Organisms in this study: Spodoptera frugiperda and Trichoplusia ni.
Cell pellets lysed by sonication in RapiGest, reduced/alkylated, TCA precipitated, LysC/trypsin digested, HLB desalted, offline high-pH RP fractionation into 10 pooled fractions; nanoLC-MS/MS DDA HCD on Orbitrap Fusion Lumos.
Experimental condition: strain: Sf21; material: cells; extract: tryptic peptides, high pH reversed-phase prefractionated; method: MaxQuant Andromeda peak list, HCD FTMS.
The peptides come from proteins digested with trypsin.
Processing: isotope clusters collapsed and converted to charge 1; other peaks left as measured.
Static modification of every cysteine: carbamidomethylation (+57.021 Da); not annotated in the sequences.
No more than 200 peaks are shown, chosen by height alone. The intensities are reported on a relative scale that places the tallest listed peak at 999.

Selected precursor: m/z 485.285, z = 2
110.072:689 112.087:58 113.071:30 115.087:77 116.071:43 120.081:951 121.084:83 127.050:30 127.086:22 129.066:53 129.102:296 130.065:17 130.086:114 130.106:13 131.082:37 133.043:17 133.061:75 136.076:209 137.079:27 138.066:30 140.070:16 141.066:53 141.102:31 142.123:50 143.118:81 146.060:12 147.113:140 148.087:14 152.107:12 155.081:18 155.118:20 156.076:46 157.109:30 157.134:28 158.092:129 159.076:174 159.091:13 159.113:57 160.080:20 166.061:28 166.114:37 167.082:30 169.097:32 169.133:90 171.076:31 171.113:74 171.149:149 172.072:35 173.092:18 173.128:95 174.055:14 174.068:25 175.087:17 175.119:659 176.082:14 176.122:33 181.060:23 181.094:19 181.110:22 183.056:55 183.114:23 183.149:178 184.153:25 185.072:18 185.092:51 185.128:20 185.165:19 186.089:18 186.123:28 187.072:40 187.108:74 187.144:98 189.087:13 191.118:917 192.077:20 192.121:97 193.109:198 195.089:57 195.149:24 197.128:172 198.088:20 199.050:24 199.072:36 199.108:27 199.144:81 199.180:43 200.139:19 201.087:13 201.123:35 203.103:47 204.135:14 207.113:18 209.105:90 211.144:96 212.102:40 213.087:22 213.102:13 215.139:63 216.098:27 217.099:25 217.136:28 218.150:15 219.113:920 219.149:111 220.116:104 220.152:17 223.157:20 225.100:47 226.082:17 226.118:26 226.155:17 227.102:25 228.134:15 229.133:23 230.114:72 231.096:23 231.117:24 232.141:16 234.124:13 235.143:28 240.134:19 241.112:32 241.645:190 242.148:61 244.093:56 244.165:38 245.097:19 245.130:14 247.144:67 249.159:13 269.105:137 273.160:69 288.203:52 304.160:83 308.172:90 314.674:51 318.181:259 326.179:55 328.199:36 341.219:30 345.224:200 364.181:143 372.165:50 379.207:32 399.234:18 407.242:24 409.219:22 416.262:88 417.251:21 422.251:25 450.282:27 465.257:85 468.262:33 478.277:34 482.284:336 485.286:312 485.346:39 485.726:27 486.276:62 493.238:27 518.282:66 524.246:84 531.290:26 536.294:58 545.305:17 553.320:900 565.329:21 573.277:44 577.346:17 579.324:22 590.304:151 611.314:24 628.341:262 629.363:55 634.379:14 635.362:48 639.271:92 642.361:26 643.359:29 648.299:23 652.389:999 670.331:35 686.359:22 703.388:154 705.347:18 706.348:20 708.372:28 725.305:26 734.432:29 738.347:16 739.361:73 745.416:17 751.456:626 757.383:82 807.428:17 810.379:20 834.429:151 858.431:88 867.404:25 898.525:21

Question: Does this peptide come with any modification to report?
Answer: No.

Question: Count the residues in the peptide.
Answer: 9 amino acid residues.

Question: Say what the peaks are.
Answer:
y1	175.119
y2	288.203
y3	345.224
y4	482.284
y4^2	241.645
y5	553.320
y6	652.389
y7	751.456
y8	898.525
b2	219.113
b3	318.181
b4	417.251
y1-H2O	157.109
y1-NH3	158.092
y3-NH3	328.199
y4-NH3	465.257
y5-NH3	536.294
y6-NH3	635.362
y7-NH3	734.432
a2	191.118
parent^2	485.286
int. VA-CO	143.118
int. VA	171.113
int. VV-CO	171.149
int. HG	195.089
int. VV	199.144
int. AH	209.105
int. FV-CO	219.149
int. FV	247.144
int. VAH	308.172
int. AHGL	379.207
int. VVAH	407.242
immonium H	110.072
immonium R-NH3	112.087
immonium F	120.081
immonium F+i	121.084
y1+i	176.122
a2+i	192.121
b2+i	220.116
int. FV-CO+i	220.152
y4^2+i	242.148

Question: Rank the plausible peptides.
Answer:
1. AFVVAHGLR, probability 0.99

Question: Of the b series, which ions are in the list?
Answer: b2, b3 and b4.